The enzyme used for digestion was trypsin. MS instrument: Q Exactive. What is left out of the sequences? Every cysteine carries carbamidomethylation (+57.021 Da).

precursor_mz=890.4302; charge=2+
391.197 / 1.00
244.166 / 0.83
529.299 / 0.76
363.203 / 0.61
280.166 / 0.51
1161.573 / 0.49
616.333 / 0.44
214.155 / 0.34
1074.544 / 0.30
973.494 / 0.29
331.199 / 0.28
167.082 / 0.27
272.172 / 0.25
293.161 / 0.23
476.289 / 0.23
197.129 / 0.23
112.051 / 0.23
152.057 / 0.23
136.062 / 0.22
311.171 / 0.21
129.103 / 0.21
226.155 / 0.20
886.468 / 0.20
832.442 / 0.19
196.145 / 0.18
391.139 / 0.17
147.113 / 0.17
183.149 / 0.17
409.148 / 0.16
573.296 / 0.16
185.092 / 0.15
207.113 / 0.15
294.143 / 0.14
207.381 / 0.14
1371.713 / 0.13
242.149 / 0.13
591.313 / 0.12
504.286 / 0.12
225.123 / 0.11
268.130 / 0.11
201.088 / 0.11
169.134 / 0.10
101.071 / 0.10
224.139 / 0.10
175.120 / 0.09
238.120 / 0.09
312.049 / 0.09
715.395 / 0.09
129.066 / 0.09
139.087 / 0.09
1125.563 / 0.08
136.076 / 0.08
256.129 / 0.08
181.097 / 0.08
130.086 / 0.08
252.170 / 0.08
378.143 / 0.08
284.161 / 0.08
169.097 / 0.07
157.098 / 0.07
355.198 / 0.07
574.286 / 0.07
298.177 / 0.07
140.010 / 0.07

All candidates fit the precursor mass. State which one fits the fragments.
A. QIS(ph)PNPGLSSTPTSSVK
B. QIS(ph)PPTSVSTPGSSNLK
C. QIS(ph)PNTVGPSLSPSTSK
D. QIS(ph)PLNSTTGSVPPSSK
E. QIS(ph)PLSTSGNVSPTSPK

It is E, QIS(ph)PLSTSGNVSPTSPK. Matches among the b and y ions: 4 for A, 4 for B, 4 for C, 5 for D and 13 for E.

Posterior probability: 0.99
Ion assignments: a1 at 101.071; y1-18 at 129.103; y1-17 at 130.086; y1 at 147.113; internal-SP-28 at 157.098; internal-SP-18 at 167.082; internal-SP at 185.092; a2 at 214.155; b2-18 at 224.139; b2-17 at 225.123; y2-18 at 226.155; b2 at 242.149; y2 at 244.166; internal-PLS-18 at 280.166; internal-VSP at 284.161; internal-PLS at 298.177; b3-98 at 311.171; y3 at 331.199; internal-IS(ph)P at 378.143; b3-18 at 391.139; b3 at 409.148; y5 at 529.299; y6 at 616.333; y7 at 715.395; y9 at 886.468; y10 at 973.494; y11 at 1074.544; y12 at 1161.573; y14 at 1371.713